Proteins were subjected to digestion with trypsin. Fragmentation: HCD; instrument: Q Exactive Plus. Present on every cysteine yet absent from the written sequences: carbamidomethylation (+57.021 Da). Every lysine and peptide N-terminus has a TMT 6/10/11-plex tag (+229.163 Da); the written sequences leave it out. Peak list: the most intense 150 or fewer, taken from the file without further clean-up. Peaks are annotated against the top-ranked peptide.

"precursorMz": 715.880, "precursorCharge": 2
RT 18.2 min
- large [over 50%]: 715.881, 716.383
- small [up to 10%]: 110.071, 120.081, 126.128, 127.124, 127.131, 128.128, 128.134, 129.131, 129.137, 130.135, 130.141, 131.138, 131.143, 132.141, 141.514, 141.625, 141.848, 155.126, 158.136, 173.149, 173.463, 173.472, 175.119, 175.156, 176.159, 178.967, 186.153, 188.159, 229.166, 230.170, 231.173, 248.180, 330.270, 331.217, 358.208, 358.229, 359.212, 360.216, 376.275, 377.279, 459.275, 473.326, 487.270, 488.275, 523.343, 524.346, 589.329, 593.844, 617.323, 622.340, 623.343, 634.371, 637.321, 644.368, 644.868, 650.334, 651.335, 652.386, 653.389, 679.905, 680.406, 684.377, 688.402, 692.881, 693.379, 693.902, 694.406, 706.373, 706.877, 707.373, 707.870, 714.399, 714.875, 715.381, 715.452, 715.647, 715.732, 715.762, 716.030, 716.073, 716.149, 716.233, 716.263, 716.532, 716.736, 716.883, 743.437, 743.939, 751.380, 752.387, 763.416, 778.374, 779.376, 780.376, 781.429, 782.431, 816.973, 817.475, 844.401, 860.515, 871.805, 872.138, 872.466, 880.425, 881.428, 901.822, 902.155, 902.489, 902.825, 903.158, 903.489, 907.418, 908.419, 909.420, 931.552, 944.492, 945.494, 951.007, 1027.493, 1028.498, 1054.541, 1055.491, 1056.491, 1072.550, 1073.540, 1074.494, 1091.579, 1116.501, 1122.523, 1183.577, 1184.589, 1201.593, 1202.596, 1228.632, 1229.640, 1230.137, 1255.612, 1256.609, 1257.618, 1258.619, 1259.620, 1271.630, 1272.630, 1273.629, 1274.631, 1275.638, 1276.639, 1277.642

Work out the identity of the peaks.
  376.275 y1
  523.343 y2
  652.386 y3
  781.429 y4
  944.492 y5
  1072.550 y6
  359.212 b1
  487.270 b2
  650.334 b3
  779.376 b4
  908.419 b5
  1055.491 b6
  634.371 y3-H2O
  763.416 y4-H2O
  1054.541 y6-H2O
  331.217 a1
  459.275 a2
  622.340 a3
  751.380 a4
  880.425 a5
  1027.493 a6
  706.877 prec-H2O 2+
  707.373 prec-NH3 2+
  715.881 prec 2+
  120.081 F immonium
  230.170 whole tag
  126.128 reporter
  127.124 reporter
  127.131 reporter
  128.128 reporter
  128.134 reporter
  129.131 reporter
  129.137 reporter
  130.135 reporter
  130.141 reporter
  131.138 reporter
  131.143 reporter
  132.141 reporter 13C
  231.173 whole tag 13C
  360.216 b1 13C
  377.279 y1 13C
  488.275 b2 13C
  524.346 y2 13C
  623.343 a3 13C
  651.335 b3 13C
  653.389 y3 13C
  707.870 prec-NH3 2+ 13C
  752.387 a4 13C
  780.376 b4 13C
  782.431 y4 13C
  881.428 a5 13C
  909.420 b5 13C
  945.494 y5 13C
  1028.498 a6 13C
  1056.491 b6 13C

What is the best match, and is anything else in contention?
EQYEEFK, confident